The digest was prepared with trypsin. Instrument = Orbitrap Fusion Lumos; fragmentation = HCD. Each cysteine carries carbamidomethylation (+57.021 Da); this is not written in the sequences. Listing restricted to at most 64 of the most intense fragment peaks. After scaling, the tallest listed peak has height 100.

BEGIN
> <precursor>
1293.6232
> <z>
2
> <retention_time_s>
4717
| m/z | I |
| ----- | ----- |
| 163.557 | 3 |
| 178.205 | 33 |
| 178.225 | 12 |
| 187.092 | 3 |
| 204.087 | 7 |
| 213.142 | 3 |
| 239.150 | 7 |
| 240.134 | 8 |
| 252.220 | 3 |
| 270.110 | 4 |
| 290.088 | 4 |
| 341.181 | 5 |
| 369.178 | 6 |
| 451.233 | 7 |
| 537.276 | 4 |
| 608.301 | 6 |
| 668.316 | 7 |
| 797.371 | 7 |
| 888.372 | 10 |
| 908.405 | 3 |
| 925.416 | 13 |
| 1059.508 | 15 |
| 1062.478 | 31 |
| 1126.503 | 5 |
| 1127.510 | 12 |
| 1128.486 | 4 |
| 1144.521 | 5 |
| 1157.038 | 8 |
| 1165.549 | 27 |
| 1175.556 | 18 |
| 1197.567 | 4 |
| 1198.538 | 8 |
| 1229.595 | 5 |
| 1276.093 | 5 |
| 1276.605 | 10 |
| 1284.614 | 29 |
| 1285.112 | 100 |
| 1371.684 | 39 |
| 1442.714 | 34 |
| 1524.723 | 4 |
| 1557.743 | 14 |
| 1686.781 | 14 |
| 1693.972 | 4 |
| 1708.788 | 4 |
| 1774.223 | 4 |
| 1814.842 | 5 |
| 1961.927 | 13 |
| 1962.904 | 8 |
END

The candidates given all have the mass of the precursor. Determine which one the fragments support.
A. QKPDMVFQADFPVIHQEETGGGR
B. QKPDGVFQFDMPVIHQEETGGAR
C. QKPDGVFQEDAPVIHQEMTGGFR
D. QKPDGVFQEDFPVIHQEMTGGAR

C
Looking at matched b and y ions, we get 3 for A, 6 for B, 16 for C and 9 for D.

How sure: near certain
Assigned peaks: b2-H2O at 239.150 | b2-NH3 at 240.134 | PDG internal at 270.110 | KPD internal at 341.181 | PDGV internal at 369.178 | b4-H2O at 451.233 | y5 at 537.276 | b6-NH3 at 608.301 | y6 at 668.316 | y7 at 797.371 | y8 at 925.416 | y19 2+ at 1059.508 | y9 at 1062.478 | b10-H2O at 1126.503 | b10-NH3 at 1127.510 | b10 at 1144.521 | y21-NH3 2+ at 1157.038 | y21 2+ at 1165.549 | y10 at 1175.556 | b11-H2O at 1197.567 | b11-NH3 at 1198.538 | y22 2+ at 1229.595 | p-H2O 2+ at 1284.614 | p-NH3 2+ at 1285.112 | y12 at 1371.684 | y13 at 1442.714 | y14 at 1557.743 | y15 at 1686.781 | y16 at 1814.842 | y17 at 1961.927